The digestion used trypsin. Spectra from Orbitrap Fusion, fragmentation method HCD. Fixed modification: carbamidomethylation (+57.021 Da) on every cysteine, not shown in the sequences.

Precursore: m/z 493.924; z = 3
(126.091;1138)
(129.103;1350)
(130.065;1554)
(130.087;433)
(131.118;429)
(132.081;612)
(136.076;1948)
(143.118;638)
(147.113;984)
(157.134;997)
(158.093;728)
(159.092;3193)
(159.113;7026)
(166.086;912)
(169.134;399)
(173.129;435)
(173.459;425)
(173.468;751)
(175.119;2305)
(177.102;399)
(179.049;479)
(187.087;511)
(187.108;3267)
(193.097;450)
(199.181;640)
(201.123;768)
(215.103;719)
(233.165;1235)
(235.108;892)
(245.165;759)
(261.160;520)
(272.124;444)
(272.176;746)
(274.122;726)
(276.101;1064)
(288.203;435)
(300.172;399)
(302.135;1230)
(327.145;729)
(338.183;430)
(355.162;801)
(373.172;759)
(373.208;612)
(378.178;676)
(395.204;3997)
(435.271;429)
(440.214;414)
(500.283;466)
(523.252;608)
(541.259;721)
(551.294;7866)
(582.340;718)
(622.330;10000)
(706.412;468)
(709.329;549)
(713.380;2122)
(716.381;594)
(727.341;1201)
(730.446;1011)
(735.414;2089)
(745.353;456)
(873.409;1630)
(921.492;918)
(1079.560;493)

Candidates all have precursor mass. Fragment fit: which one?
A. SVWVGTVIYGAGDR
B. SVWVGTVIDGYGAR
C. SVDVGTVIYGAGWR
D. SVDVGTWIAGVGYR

D, sequence SVDVGTWIAGVGYR.

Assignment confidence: 99%
Annotation: 175.119 (y1+ +R), 338.183 (y2+ +Y), 395.204 (y3+ +G), 551.294 (y5+ +GV), 622.330 (y6+ +A), 735.414 (y7+ +I), 921.492 (y8+ +W), 1079.560 (y10+ +GT), 187.108 (b2+ +SV), 302.135 (b3+ +D), 745.353 (b7+), 158.093 (y1-NH3+), 378.178 (y3-NH3+), 440.214 (b5-H2O+), 541.259 (b6-H2O+), 727.341 (b7-H2O+), 159.113 (a2+), 215.103 (internal-VD), 272.124 (internal-DVG), 272.176 (internal-WI-CO), 300.172 (internal-WI), 373.172 (internal-DVGT), 136.076 (Y immonium), 159.092 (W immonium)